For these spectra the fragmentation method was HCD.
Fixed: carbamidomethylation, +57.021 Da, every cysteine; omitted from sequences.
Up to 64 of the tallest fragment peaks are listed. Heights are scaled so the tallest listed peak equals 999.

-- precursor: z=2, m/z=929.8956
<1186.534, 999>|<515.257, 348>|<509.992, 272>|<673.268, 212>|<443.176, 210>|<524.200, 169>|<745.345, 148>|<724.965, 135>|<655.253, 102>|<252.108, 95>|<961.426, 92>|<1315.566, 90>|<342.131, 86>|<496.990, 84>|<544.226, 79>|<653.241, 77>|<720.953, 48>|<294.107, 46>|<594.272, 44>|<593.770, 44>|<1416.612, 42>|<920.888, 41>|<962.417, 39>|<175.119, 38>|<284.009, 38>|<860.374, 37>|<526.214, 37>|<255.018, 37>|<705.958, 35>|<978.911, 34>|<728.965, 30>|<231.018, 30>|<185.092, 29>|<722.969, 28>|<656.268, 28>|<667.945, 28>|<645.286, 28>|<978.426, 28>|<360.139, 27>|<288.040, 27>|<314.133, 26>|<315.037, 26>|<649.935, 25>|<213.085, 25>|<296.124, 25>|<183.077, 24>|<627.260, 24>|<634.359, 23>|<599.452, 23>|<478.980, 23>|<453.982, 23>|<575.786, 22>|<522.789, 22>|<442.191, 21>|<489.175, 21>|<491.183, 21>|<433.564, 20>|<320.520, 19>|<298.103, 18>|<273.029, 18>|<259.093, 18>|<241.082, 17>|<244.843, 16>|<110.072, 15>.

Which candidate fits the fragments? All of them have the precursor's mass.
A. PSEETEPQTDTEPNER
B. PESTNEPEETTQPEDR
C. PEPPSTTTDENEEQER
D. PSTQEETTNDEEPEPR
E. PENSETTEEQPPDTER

A, peptide PSEETEPQTDTEPNER. The matched b and y ions number 14 for A, 3 for B, 1 for C, 3 for D and 1 for E.

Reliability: 99%
Explained peaks: 1186.534: y10 | 515.257: y4 | 673.268: b6 | 443.176: b4 | 745.345: y6 | 655.253: b6-18 | 961.426: y8 | 1315.566: y11 | 342.131: internal-EET-18 | 544.226: b5 | 594.272: y10(2+) isotope | 593.770: y10(2+) | 1416.612: y12 | 920.888: precursor-18(2+) | 175.119: y1 | 860.374: y7 | 526.214: b5-18 | 185.092: b2 | 360.139: internal-EET | 314.133: b3 | 296.124: b3-18 | 442.191: internal-PQTD | 259.093: internal-EE | 241.082: internal-EE-18